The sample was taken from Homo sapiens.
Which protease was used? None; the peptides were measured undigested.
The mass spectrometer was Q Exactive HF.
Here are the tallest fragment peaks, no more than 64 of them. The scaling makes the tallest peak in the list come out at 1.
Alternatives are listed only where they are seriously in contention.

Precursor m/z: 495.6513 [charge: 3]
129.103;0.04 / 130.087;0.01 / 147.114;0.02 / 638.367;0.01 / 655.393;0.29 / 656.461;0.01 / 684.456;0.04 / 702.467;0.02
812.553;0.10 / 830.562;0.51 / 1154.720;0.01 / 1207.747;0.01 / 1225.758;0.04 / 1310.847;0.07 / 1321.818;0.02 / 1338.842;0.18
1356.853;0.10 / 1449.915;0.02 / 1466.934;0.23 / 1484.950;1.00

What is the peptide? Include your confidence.
KIRAADKRSKALK - confident, 99%

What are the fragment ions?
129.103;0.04 [y1-H2O] / 130.087;0.01 [y1-NH3] / 147.114;0.02 [y1] / 638.367;0.01 [b6-NH3] / 655.393;0.29 [b6] / 656.461;0.01 [?] / 684.456;0.04 [y6-H2O] / 702.467;0.02 [y6]
812.553;0.10 [y7-H2O] / 830.562;0.51 [y7] / 1154.720;0.01 [b10] / 1207.747;0.01 [b11-H2O] / 1225.758;0.04 [b11] / 1310.847;0.07 [a12] / 1321.818;0.02 [b12-NH3] / 1338.842;0.18 [b12]
1356.853;0.10 [y12] / 1449.915;0.02 [?] / 1466.934;0.23 [?] / 1484.950;1.00 [precursor]